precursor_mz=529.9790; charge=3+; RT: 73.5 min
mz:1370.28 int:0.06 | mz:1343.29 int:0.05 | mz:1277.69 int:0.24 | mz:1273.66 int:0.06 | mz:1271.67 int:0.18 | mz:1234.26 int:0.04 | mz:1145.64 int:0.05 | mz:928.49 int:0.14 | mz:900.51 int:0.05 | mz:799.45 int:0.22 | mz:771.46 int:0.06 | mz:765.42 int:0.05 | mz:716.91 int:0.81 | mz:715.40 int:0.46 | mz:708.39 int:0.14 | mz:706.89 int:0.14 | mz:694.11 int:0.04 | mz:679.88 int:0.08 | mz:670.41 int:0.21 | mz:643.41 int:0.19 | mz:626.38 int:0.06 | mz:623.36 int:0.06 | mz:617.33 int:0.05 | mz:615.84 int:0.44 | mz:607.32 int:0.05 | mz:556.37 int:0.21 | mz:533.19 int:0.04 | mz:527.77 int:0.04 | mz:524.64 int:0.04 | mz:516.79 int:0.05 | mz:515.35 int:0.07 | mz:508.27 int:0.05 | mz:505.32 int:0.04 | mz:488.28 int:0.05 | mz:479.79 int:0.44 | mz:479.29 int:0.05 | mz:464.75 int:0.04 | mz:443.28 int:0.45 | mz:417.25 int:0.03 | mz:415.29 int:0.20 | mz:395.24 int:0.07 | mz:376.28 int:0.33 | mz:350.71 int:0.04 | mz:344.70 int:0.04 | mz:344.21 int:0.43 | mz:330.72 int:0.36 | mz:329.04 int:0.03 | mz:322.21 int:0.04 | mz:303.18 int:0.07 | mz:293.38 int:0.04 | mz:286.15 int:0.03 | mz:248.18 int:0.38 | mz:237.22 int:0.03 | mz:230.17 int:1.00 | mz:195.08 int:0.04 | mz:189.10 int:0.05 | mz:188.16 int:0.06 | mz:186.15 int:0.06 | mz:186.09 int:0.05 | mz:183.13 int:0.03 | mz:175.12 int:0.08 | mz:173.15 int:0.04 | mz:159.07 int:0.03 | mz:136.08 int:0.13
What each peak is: y1 = 376.28 | y3 2+ = 330.72 | y4 2+ = 395.24 | y6 2+ = 516.79 | y7 = 1145.64 | b1 = 344.21 | b2 = 443.28 | b3 = 556.37 | b4 = 670.41 | b5 = 799.45 | b6 = 928.49 | y2-NH3 = 515.35 | y3-NH3 = 643.41 | y3-NH3 2+ = 322.21 | y5-H2O = 900.51 | y6-NH3 2+ = 508.27 | a2 = 415.29 | a5 = 771.46 | tag ion = 230.17
Proposed peptides:
#1 (tmt)-NVLNEEQRK(tmt) (99%)
Elemental formula: C62[13C]8H120N18[15N]2O21 | Calculated monoisotopic mass: 1586.9146 Da | Precursor mass error: +0.4 ppm | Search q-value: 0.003

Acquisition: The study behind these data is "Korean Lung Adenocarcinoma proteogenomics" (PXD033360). Species sampled: Homo sapiens. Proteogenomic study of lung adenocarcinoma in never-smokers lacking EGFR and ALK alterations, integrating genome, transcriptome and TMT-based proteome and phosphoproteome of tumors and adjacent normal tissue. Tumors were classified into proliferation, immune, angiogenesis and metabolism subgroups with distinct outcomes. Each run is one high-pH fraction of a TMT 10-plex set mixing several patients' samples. Recorded for this sample: material: lung tissue; clinical group: never-smoker lung adenocarcinoma without EGFR or ALK alteration; extract: tryptic peptides, high-pH reversed-phase fraction, global proteome; fraction: 12. Proteolysis: trypsin. Data were collected with HCD fragmentation on Q Exactive.